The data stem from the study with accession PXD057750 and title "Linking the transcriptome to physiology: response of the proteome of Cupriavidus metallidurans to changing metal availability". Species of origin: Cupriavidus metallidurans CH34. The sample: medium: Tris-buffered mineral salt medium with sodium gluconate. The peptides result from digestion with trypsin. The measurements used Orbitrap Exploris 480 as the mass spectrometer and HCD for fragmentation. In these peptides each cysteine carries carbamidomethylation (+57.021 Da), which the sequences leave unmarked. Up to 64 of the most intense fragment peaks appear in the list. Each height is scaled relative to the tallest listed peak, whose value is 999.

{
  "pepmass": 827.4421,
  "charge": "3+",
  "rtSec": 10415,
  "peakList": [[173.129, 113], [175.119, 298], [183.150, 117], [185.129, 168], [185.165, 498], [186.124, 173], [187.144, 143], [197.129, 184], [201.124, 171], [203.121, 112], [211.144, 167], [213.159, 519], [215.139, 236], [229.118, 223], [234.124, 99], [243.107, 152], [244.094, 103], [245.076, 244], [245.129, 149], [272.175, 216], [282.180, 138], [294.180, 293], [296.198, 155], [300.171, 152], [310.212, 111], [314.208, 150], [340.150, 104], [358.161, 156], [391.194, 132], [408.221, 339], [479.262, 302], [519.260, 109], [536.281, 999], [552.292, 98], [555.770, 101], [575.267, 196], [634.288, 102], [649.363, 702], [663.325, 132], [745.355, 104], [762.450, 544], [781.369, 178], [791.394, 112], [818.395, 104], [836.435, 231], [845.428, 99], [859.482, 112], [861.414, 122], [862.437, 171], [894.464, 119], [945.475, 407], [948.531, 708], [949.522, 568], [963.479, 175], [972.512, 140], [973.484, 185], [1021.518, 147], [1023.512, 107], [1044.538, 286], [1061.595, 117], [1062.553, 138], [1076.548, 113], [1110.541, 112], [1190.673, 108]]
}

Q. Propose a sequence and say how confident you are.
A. VLTFSNEATVLDEIWLLGANFK
Estimated confidence: confident, 99%
Competing matches: none

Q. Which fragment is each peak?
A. 536.281 (y5+), 948.531 (y8+), 649.363 (y6+), 762.450 (y7+), 213.159 (b2+), 185.165 (a2+), 945.475 (b9-H2O+), 408.221 (y3+), 479.262 (y4+), 294.180 (y2+), 1044.538 (b10-H2O+), 245.076 (internal-DE), 215.139 (internal-LT), 229.118 (internal-LD), 272.175 (internal-IW-CO), 197.129 (internal-LT-H2O), 963.479 (b9+), 201.124 (internal-TV), 862.437 (b8+), 358.161 (internal-LDE), 296.198 (b3-H2O+), 243.107 (internal-GAN), 300.171 (internal-IW), 314.208 (b3+), 187.144 (internal-LT-CO), 1062.553 (b10+), 391.194 (y3-NH3+), 1061.595 (y9+), 173.129 (internal-TV-CO), 791.394 (b7+), 519.260 (y5-NH3+), 1190.673 (y10+), 340.150 (internal-LDE-H2O), 244.094 (internal-NE)